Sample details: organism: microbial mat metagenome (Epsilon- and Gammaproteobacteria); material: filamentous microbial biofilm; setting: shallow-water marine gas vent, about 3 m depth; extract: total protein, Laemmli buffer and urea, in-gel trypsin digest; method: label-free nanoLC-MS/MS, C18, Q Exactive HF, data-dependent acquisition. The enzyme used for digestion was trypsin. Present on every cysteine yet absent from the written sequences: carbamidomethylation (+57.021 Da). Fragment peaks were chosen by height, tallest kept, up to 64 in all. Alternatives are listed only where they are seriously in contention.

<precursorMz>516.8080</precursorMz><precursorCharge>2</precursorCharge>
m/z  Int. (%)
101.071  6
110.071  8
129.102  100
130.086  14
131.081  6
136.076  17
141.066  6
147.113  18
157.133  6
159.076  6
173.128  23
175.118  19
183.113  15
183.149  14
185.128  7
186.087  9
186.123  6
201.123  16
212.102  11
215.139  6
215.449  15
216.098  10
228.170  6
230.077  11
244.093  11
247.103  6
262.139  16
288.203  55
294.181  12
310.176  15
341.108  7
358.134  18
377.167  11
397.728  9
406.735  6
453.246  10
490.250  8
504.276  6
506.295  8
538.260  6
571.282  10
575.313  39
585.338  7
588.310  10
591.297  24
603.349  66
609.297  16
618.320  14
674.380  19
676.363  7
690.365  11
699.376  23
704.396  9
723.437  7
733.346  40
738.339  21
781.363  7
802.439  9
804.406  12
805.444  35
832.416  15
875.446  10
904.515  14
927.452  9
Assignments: 147.113 (y1 +K), 310.176 (y2 +Y), 506.295 (y4 +PV), 603.349 (y5 +P), 704.396 (y6 +T), 805.444 (y7 +T), 904.515 (y8 +V), 228.170 (b2 +KV), 723.437 (b7), 129.102 (y1-18), 130.086 (y1-17), 294.181 (PPV internal), 136.076 (immonium Y)
Suggested sequence: KVTTPPVYK
Reliability: high
Could also be: none close
Elemental formula: C49H81N11O13
Error: -0.1 ppm
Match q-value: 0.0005
Order not shown by the fragments: P6-V7